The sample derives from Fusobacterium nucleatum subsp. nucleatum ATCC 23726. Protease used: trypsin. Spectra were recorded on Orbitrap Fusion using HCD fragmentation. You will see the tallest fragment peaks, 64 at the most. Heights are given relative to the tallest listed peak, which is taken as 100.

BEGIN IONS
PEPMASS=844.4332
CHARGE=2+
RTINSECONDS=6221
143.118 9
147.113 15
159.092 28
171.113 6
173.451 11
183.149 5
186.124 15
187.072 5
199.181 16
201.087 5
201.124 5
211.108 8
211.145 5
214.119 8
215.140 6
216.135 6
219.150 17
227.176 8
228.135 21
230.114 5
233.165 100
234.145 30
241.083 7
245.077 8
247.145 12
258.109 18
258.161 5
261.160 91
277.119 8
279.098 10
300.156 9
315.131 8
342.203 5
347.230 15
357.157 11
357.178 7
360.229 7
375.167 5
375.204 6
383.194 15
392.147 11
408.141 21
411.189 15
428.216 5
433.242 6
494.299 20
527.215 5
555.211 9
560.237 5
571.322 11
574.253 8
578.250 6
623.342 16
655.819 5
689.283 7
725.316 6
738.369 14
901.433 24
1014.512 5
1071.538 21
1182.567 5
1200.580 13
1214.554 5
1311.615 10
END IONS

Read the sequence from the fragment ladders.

The precursor is at m/z 844.4332, its charge is 2+, and its neutral mass is 1686.852 Da.

Here is the y series, read from the C-terminus and starting from water plus a proton (19.018):
y1 147.113: +128.095 = K
y2 234.145: +87.032 = S
y3 347.230: +113.085 = L/I
y4 494.299: +147.069 = F
y5 623.342: +129.043 = E
y6 738.369: +115.027 = D
y7 901.433: +163.064 = Y
y8 1014.512: +113.079 = L/I
y9 1071.538: +57.026 = G
y10 1200.580: +129.042 = E
How far from the last y ion to MH+? 487.28 = residues not identified by this step

b series (read from the N-terminus; start 1.007, a proton):
b2 261.160: +260.153 = a gap that may be F + L/I (this step gives no order)
b3 360.229: +99.069 = V

From b 360.229, y 1200.580 and the neutral mass: 128.06 = Q

Combined: [gap 260.153]VQEGLYDEFLSK. These steps give only the mass of each gap. L is written for L/I.

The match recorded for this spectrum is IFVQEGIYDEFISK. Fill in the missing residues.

The gap of 260.153 is IF, calculated 260.152.
Calculated mass 1686.850 Da; observed 1686.852 Da.

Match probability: 99%
Ion assignments: y1 at 147.113, y2 at 234.145, y3 at 347.230, y4 at 494.299, y5 at 623.342, y6 at 738.369, y7 at 901.433, y8 at 1014.512, y9 at 1071.538, y10 at 1200.580, b2 at 261.160, b3 at 360.229, y2-H2O at 216.135, y10-H2O at 1182.567, y11-NH3 at 1311.615, y11-H2O++ at 655.819, a2 at 233.165, int. GI-CO at 143.118, int. GI at 171.113, int. EG at 187.072, int. IS at 201.124, int. FV-CO at 219.150, int. VQ at 228.135, int. QE-CO at 230.114, int. DE at 245.077, int. FV at 247.145, int. QE at 258.109, int. EF at 277.119, int. YD at 279.098, int. EGI at 300.156, int. QEG at 315.131, int. VQE at 357.178, int. FVQ at 375.204, int. DEF at 392.147, int. YDE at 408.141, int. QEGI at 428.216, int. YDEF at 555.211